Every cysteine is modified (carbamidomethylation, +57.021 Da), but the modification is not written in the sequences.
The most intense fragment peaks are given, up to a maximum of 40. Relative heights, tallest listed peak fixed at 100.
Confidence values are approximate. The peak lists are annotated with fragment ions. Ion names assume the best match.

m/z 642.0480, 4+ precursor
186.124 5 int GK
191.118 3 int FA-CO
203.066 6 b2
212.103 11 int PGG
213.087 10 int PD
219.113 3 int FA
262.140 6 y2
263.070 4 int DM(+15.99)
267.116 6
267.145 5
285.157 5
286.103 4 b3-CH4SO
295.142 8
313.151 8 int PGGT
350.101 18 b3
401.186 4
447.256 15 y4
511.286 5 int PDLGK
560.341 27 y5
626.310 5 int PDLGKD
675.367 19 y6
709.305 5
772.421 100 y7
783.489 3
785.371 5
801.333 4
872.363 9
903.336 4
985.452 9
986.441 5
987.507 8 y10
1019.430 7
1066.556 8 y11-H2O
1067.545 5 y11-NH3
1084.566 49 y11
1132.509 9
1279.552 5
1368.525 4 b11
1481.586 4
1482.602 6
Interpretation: SDM(+15.99)FAENAWHYIPGGTPDLGKDK (prob. 90%)
Mods: oxidation on M3
Molecular formula: C114H165N29O37S
Calculated mass: 2564.1642 Da
Error: -0.5 ppm
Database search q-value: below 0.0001
Precursor neutral mass: 2564.163 Da
Residues whose order the peaks leave open: S1-D2, F4-Y11, G14-T16, G20-K21, D22-K23

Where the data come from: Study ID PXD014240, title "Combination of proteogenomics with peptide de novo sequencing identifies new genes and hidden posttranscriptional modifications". The specimen is from Sordaria macrospora. The sample: strain: R19027 (wild type); genotype: wild type; genome: PRJNA391581; material: mycelium; time: 7 days; medium: BMM liquid medium; method: trypsin digestion, pH 8. The digest was prepared with trypsin.